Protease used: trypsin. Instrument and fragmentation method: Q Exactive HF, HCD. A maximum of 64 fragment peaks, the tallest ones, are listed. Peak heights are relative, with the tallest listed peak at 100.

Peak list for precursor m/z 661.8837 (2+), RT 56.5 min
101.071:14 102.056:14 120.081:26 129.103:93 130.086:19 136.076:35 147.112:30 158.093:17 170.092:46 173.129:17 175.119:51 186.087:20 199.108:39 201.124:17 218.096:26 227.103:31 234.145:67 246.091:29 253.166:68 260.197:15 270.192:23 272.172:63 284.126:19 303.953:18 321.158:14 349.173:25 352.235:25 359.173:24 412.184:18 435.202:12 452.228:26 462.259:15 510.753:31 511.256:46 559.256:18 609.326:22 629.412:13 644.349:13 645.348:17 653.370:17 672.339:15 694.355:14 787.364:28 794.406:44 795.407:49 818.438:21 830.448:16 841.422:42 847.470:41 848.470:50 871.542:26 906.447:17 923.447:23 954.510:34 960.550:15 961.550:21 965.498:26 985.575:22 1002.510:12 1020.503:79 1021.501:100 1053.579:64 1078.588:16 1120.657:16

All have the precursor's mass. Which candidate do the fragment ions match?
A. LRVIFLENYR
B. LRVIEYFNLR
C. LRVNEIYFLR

A, i.e. LRVIFLENYR.

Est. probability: 0.99
Fragment annotation:
mz,ion
175.119,y1
452.228,y3
694.355,y5
841.422,y6
954.510,y7
1053.579,y8
270.192,b2
629.412,b5
871.542,b7
985.575,b8
158.093,y1-NH3
321.158,y2-NH3
435.202,y3-NH3
253.166,b2-NH3
352.235,b3-NH3
653.370,precursor-NH3++
102.056,imm E
120.081,imm F
136.076,imm Y
Apparently also in the isolation window: YKVLNASAIPEGQFIDSK, 3+, precursor 660.69. Ions: y1 147.112, y2 234.145, y3 349.173, y4 462.259, y5 609.326, y7 794.406, b8 847.470, y8 923.447, b9 960.550, y9 1020.503